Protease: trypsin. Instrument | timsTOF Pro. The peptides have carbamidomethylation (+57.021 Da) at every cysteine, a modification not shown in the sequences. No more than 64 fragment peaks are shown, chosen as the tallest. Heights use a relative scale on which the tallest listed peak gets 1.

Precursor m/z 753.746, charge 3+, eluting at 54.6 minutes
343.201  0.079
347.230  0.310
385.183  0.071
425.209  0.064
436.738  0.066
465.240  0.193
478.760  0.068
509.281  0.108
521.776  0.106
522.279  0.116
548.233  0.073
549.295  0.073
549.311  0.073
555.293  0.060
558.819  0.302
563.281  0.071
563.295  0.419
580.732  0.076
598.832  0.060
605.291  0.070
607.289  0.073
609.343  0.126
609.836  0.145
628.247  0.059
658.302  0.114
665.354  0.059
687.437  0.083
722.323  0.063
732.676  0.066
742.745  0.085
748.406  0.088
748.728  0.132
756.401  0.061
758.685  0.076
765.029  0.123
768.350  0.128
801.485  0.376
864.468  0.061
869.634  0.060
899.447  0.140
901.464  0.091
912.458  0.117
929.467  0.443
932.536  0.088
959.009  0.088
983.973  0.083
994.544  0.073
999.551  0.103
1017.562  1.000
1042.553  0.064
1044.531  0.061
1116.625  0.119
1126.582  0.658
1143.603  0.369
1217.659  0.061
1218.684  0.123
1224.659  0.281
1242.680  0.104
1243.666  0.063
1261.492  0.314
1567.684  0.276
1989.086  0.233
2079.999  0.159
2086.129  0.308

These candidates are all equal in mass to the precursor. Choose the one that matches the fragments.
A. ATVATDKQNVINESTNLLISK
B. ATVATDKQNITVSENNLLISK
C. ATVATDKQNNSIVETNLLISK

B
Matched b and y ions: 7 for A, 19 for B and 7 for C.

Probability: 99%
Ion assignments: 347.230 = y_3 +ISK, 687.437 = y_6 +NLL, 801.485 = y_7 +N, 1017.562 = y_9 +SE, 509.281 = y_9++, 1116.625 = y_10 +V, 558.819 = y_10++, 1217.659 = y_11 +T, 609.343 = y_11++, 959.009 = y_17++, 994.544 = y_18++ +A, 343.201 = b_4, 929.467 = b_9, 465.240 = b_9++, 1042.553 = b_10 +I, 521.776 = b_10++, 1143.603 = b_11 +T, 1242.680 = b_12 +V, 665.354 = b_13++ +S, 999.551 = y_9-H2O, 912.458 = b_9-NH3, 1126.582 = b_11-NH3, 563.295 = b_11-H2O++, 1224.659 = b_12-H2O, 522.279 = b_10++ M+1